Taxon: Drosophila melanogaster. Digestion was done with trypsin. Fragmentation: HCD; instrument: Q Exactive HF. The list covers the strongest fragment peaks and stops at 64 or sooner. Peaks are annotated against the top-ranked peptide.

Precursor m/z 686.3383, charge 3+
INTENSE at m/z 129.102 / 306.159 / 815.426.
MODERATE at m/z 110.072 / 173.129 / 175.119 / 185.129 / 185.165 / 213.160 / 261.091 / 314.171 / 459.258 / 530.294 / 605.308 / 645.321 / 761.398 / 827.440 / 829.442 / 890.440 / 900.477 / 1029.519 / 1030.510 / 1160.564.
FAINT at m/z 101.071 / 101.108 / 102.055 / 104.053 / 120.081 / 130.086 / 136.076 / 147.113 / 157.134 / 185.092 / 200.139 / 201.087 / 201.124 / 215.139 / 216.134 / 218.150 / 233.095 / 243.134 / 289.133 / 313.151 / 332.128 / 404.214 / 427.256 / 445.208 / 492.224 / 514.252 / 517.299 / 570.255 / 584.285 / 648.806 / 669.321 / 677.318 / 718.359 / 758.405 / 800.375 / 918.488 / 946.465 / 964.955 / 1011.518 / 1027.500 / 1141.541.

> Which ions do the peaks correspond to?
y1 +R (175.119), y2 +M (306.159), y4 +AD (492.224), y5 +L (605.308), y7 +GV (761.398), y8 +E (890.440), y9 +H (1027.500), y9 2+ (514.252), y10 +N (1141.541), y14 2+ (800.375), y17 2+ +SLE (964.955), b2 +KS (216.134), b9 (1030.510), b10 2+ +H (584.285), b11 2+ +E (648.806), b12 2+ +G (677.318), y2-NH3 (289.133), a1 (101.108), imm. E (102.055), imm. M (104.053), imm. H (110.072)

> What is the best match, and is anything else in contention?
KSLEEETVNHEGVLADMR (99%)

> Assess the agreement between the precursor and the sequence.
The deviation from the calculated m/z of 686.3371 is +1.7 ppm.

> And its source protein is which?
Myosin heavy chain, non-muscle (zip, Q99323), residues 1265 to 1282 (other genes whose proteins hold it: 1).

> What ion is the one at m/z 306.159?
The ion y2 gives the peak at m/z 306.159; it corresponds to the last 2 residues (MR), charge 1+.

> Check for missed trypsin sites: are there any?
1 (after K1).